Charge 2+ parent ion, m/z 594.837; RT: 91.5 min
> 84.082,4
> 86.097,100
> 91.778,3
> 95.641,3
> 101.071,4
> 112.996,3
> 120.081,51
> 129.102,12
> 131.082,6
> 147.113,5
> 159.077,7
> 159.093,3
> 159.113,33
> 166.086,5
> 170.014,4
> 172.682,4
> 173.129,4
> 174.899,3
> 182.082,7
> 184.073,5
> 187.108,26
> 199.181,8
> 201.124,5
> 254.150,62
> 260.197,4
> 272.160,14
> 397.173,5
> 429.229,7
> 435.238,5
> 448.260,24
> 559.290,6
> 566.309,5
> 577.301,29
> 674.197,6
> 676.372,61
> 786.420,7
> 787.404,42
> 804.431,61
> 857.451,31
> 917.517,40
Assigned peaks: {"y1+": 147.113, "y2+": 260.197, "y4+": 448.260, "y5+": 577.301, "y6+": 676.372, "y7+": 804.431, "y8+": 917.517, "b2+": 159.077, "b3+": 272.160, "y1-H2O+": 129.102, "y5-H2O+": 559.290, "y7-H2O+": 786.420, "y7-NH3+": 787.404, "b3-H2O+": 254.150, "a2+": 131.082, "Imm-K-NH3": 84.082, "Imm-L/I": 86.097, "Imm-Q": 101.071}
Peptide: GTLLQVEGMLK
ID confidence: 99%
Next best: none in contention
Mods: none; Formula: C52H93N13O16S; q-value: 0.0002; Measured neutral mass: 1187.659 Da; Order not shown by the fragments: G1-T2, G8-M9

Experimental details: Sample source (organism): Homo sapiens. Recorded for this sample: material: ovarian tumor tissue; clinical group: high-grade serous ovarian carcinoma; extract: MHC class I immunoprecipitated peptides (W6/32). No protease was added before measurement. Mass spectrometer: Q Exactive HF.